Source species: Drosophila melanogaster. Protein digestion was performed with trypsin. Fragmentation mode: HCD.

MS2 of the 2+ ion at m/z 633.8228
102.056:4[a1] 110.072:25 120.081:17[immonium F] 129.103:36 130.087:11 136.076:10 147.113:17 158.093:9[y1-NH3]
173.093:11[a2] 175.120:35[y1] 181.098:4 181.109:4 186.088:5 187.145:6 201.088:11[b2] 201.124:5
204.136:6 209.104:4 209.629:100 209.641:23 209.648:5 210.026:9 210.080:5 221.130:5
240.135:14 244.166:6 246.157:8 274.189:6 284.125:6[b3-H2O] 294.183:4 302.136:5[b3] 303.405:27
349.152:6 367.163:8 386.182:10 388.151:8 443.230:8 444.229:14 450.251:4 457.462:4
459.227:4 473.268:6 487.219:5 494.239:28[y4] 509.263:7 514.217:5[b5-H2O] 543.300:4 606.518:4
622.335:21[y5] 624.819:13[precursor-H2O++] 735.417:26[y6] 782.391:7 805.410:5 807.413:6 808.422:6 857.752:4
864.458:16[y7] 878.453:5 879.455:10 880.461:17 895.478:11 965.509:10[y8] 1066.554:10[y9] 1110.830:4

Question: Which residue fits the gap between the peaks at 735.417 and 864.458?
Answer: Gap: 129.041 | Match: glutamate (E) | Residue mass: 129.043

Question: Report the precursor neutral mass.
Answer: Mass (neutral) 1265.631 Da, computed as (m/z − 1.00728) × 2.

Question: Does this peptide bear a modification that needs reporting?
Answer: None.

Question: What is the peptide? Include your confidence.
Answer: EATTELKGFDR
ID confidence: 99%

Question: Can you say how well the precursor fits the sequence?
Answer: m/z calculated: 633.8199. Resulting error: +4.6 ppm.